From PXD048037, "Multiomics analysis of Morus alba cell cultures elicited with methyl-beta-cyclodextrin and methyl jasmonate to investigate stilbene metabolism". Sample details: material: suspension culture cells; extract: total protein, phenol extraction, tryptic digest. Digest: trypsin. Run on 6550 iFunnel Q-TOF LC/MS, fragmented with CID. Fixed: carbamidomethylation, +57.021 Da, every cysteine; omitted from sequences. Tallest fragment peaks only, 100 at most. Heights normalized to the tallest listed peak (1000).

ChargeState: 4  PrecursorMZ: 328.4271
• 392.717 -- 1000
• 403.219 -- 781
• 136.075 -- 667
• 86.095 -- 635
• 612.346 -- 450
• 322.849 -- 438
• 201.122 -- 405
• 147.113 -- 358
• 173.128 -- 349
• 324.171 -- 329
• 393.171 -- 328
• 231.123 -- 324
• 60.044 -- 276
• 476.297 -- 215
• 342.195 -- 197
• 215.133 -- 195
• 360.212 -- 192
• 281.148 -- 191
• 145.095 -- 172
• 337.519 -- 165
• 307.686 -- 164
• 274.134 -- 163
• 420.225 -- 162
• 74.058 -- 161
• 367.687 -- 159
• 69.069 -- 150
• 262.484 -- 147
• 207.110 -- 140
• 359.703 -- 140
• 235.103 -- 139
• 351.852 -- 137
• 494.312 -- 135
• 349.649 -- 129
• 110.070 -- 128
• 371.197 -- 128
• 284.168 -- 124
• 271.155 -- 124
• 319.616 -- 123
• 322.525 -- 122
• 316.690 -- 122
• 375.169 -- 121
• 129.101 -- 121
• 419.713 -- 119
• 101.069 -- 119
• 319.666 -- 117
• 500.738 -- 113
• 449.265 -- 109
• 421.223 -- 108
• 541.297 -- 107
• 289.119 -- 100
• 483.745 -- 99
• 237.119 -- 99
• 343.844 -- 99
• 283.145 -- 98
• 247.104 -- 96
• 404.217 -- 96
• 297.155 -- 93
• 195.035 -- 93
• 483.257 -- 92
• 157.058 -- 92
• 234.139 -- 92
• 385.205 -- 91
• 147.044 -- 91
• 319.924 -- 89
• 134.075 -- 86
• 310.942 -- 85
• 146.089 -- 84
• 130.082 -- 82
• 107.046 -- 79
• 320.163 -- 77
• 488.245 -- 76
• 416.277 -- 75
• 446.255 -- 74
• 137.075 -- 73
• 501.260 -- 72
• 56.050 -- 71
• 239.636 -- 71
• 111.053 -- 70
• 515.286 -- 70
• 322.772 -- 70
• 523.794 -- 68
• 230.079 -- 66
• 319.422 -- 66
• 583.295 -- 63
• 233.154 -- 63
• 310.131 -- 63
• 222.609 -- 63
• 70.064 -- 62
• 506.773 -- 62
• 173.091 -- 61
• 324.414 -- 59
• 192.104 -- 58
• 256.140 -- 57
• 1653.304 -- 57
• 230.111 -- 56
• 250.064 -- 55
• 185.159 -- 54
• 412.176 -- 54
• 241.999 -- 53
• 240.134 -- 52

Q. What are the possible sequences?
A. YTQISSHPLHK (99%)

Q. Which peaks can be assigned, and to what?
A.
- 147.113: y(1)
- 284.168: y(2)
- 494.312: y(4)
- 359.703: y(6)^2
- 240.134: y(6)^3
- 403.219: y(7)^2
- 523.794: y(9)^2
- 393.171: b(3)
- 129.101: y(1)-H2O
- 134.075: y(2)-NH3^2
- 476.297: y(4)-H2O
- 515.286: y(9)-NH3^2
- 247.104: b(2)-H2O
- 375.169: b(3)-H2O
- 488.245: b(4)-H2O
- 237.119: a(2)
- 324.171: p-NH3^4
- 60.044: S immonium
- 70.064: P immonium
- 86.095: L/I immonium
- 101.069: Q immonium
- 110.070: H immonium
- 136.075: Y immonium

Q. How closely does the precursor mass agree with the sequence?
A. Computed m/z 328.4267, giving +1.1 ppm error.

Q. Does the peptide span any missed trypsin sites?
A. No.

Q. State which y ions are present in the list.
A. y1, y2, y4, y6, y7 and y9.